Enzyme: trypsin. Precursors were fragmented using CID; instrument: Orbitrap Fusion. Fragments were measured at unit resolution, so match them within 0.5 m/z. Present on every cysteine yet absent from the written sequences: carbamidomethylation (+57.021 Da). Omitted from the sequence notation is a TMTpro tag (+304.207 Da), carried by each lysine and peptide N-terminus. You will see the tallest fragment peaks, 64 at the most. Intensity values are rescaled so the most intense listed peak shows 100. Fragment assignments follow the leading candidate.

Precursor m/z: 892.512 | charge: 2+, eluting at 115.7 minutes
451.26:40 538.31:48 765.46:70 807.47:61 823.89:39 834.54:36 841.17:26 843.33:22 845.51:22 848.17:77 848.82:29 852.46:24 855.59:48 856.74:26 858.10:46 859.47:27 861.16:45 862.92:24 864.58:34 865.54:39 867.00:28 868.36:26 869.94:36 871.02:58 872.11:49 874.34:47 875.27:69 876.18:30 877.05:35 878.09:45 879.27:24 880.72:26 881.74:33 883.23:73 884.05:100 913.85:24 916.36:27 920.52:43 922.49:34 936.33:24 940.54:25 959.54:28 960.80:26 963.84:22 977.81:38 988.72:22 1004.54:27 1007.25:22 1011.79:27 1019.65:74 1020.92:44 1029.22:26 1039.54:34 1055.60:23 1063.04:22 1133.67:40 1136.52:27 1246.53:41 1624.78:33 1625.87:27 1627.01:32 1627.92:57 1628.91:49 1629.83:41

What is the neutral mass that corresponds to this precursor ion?
The value is 1783.009 Da, the product of (m/z − 1.00728) and 2.

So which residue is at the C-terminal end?
It is lysine (K).

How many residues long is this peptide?
Number of residues: 10.

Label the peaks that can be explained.
451.26 → y1+ +K
538.31 → y2+ +S
765.46 → y4+ +NL
864.58 → y5+ +V
977.81 → y6+ +I
807.47 → b4+
920.52 → b5+ +I
1019.65 → b6+ +V
1133.67 → b7+ +N
1246.53 → b8+ +L
959.54 → y6-H2O+
883.23 → parent-H2O++

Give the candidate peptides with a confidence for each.
MNQEIVNLSK
Confidence: secure, 99%
Other possibilities: none

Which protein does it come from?
Centromere-associated protein E (CENPE, Q02224), residues 843 to 852.

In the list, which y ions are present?
y1, y2, y4, y5 and y6.

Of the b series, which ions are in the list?
b4, b5, b6, b7 and b8.

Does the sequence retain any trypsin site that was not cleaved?
Missed sites: 0.